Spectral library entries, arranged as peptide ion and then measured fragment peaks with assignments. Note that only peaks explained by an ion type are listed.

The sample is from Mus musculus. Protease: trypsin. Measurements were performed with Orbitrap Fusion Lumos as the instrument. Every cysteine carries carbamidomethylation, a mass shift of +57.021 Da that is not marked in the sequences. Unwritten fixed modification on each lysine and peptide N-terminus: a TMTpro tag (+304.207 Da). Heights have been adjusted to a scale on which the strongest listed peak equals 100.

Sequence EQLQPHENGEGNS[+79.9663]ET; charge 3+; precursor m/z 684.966
110.0710	5	imm. H
120.0652	12	y1
207.1237	13	internal PH-CO
231.0971	9	y2-H2O
235.1185	18	internal PH
305.2140	7	intact tag
318.1291	13	y3-H3PO4
364.1611	8	internal PHE
434.2563	24	b1
478.2036	5	internal PHEN
510.7747	3	b6-NH3²⁺
534.3204	4	a2
535.2256	5	internal PHENG
562.3149	57	b2
632.3188	3	b8-NH3²⁺
647.4036	7	a3
660.8290	4	b9-NH3²⁺
664.2678	10	internal PHENGE
675.3986	44	b3
725.3493	8	b10-NH3²⁺
753.3674	5	b11-H2O²⁺
753.8599	6	b11-NH3²⁺
775.4615	12	a4
803.4568	100	b4
810.3892	3	b12-H2O²⁺
810.8814	5	b12-NH3²⁺
1152.4521	3	y11-H3PO4
1166.6110	29	b7
1280.6534	16	b8
1337.6741	21	b9
1466.7166	28	b10
1523.7393	24	b11
1637.7817	17	b12
1706.8025	11	b13-H3PO4
Certainty: fairly confident

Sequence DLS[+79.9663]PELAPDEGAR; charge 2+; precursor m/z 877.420
158.0917	7	y1-NH3
159.0758	5	internal EG-CO
175.1183	28	y1
185.0911	4	internal PD-CO
187.0709	6	internal EG
213.0863	9	internal PD
217.0807	4	internal DE-CO
227.0654	7	internal DE-H2O
227.1019	5	internal PE
245.0764	8	internal DE
246.1554	5	y2
302.0978	6	internal DEG
303.1766	34	y3
305.2136	29	intact tag
342.1287	13	internal PDE
392.2458	9	a1
413.1658	9	internal APDE
414.2083	10	y4-H2O
420.2405	49	b1
432.2190	97	y4
533.3243	12	b2
602.3457	60	b3-H3PO4
627.2706	9	y6-NH3
644.2987	29	y6
715.3353	24	y7
939.4518	5	y9-H2O
941.5237	11	b6-H3PO4
1012.5639	14	b7-H3PO4
1054.5135	100	y10
1123.5352	15	y11-H3PO4
1224.6450	9	b9-H3PO4
1236.6202	53	y12-H3PO4
Certainty: confident

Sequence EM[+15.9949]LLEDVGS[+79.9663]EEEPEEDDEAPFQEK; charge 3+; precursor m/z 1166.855
120.0804	14	imm. F
199.1072	13	internal EP-CO
209.0914	3	internal EP-H2O
217.1329	16	internal PF-CO
227.1019	22	internal EP
231.0607	4	internal DD
241.0813	11	internal EE-H2O
243.1328	3	internal LE
245.0759	6	internal ED
245.1281	10	internal PF
259.0919	10	internal EE
305.2138	19	intact tag
338.1347	4	internal EEP-H2O
342.0923	4	internal EDD-H2O
345.7086	4	y3-H2O²⁺
356.1444	16	internal EEP
360.1033	4	internal EDD
373.1858	6	internal PFQ
406.2615	5	a1
434.2561	19	b1
451.3191	70	y1
471.1712	23	internal PEED
476.7728	7	y5²⁺
502.2291	5	internal PFQE
517.2934	10	b2-CH4SO
562.3514	13	y2-H2O
580.3616	46	y2
581.2917	12	b2
586.1979	20	internal PEEDD
630.3768	12	b3-CH4SO
666.3815	4	a3
690.4053	5	y3-H2O
691.3934	36	y3-NH3
694.3754	22	b3
708.4200	29	y3
715.2405	8	internal PEEDDE
743.4604	13	b4-CH4SO
779.4640	6	a4
807.4584	20	b4
855.4873	16	y4
872.5054	12	b5-CH4SO
936.5022	19	b5
952.5402	100	y5
987.5301	31	b6-CH4SO
1023.5778	17	y6
1051.5281	44	b6
1086.5961	16	b7-CH4SO
1150.5970	22	b7
1737.8209	4	y12
Certainty: confident